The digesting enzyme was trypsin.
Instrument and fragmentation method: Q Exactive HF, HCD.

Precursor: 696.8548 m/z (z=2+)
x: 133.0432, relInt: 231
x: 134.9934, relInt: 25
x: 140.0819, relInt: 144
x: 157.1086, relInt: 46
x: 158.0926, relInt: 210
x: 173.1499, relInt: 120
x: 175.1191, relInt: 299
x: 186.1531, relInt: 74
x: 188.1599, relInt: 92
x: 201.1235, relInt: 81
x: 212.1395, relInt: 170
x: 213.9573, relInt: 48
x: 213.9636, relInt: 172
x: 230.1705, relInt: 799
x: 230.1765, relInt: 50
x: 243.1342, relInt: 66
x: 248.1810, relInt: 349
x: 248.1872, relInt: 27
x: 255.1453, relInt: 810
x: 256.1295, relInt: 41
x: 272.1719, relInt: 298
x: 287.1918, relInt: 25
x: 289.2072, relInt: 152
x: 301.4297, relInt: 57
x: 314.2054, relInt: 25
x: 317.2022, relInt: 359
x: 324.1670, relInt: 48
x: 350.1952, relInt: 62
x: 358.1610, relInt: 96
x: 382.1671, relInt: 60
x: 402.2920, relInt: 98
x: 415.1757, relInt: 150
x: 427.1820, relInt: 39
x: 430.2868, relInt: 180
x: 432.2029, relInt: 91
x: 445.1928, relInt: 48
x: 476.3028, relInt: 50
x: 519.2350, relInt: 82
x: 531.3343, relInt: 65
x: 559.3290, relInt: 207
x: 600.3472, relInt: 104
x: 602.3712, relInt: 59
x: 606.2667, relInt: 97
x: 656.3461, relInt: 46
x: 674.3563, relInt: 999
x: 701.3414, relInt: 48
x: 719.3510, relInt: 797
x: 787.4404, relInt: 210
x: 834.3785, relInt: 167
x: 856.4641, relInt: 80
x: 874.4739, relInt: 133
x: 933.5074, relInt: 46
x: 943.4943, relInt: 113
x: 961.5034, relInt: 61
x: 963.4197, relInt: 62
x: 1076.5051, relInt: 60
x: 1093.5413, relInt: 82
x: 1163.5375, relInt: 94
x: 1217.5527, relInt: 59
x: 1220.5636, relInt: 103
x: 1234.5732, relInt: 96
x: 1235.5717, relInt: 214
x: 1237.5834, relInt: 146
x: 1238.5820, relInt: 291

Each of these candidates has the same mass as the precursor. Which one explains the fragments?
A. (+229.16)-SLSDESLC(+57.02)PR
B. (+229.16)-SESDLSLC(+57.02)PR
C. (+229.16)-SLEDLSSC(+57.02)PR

(+229.16)-SLEDLSSC(+57.02)PR, labeled C. Matches (b and y ions) = 8 for A, 6 for B and 16 for C.

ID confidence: almost certain, 99%
What each peak is: 133.0432 Imm-C(cam) | 157.1086 y1-18 | 158.0926 y1-17 | 175.1191 y1 | 201.1235 LS internal | 230.1705 tag ion | 243.1342 LE internal | 255.1453 y2-17 | 272.1719 y2 | 289.2072 a1 | 317.2022 b1 | 358.1610 LED internal | 402.2920 a2 | 415.1757 y3-17 | 430.2868 b2 | 432.2029 y3 | 445.1928 EDLS internal | 519.2350 y4 | 531.3343 a3 | 559.3290 b3 | 606.2667 y5 | 656.3461 b4-18 | 674.3563 b4 | 701.3414 y6-18 | 719.3510 y6 | 787.4404 b5 | 834.3785 y7 | 856.4641 b6-18 | 874.4739 b6 | 933.5074 a7 | 943.4943 b7-18 | 961.5034 b7 | 963.4197 y8 | 1076.5051 y9